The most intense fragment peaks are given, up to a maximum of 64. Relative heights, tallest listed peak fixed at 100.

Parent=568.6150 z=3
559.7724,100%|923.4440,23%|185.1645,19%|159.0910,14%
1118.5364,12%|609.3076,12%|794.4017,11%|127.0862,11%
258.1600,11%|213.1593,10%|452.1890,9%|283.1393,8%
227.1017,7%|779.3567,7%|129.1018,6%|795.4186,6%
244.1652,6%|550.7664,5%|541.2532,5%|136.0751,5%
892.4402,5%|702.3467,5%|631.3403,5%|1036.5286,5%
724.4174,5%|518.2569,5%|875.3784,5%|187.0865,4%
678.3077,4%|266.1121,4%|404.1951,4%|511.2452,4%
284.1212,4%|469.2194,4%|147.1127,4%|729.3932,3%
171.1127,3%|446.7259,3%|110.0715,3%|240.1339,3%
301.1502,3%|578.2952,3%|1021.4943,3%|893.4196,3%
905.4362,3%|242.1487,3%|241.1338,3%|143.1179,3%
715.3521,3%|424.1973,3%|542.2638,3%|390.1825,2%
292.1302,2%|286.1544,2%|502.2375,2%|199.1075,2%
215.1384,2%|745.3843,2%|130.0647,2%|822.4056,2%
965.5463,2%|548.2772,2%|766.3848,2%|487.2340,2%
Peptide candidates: {"EK(carb)WVPEITHHC(cam)PK": "85%", "(carb)-EKWVPEITHHC(cam)PK": "5%"}
Localization is not certain.
Mods: carbamylation on K2 and carbamidomethylation on C11
Formula: C76H114N22O21S
Calculated mass: 1702.8250 Da
Intensity explained: 60%
Taxon: Homo sapiens
Measured neutral mass: 1702.823 Da
Fragment ions, taking the likeliest candidate:
559.77 y9++
159.09 immonium W
1118.54 y9+
609.31 y10++
258.16 internal WV-CO
283.14 b2-H2O+
227.10 internal PE
779.36 y6+
129.10 y1-H2O+
244.17 y2+
550.77 y9-H2O++
541.25 y4+
892.44 y7+
702.35 y11++
678.31 y5+
404.20 y3+
511.25 y8++
284.12 b2-NH3+
469.22 b3-H2O+
147.11 y1+
446.73 y7++
110.07 immonium H
301.15 b2+
578.30 internal PEITH
1021.49 y8+
715.35 internal PEITHH
390.18 y6++
286.15 internal WV
502.24 y8-H2O++
199.11 internal PE-CO
215.14 internal IT
487.23 b3+

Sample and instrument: The sample was sourced from Homo sapiens. The sample: material: colon biopsy tissue; clinical group: severe ulcerative colitis; treatment: none (no infliximab history). The digestion used trypsin. The peptide ions were fragmented by HCD; the mass spectrometer was Orbitrap Exploris 480.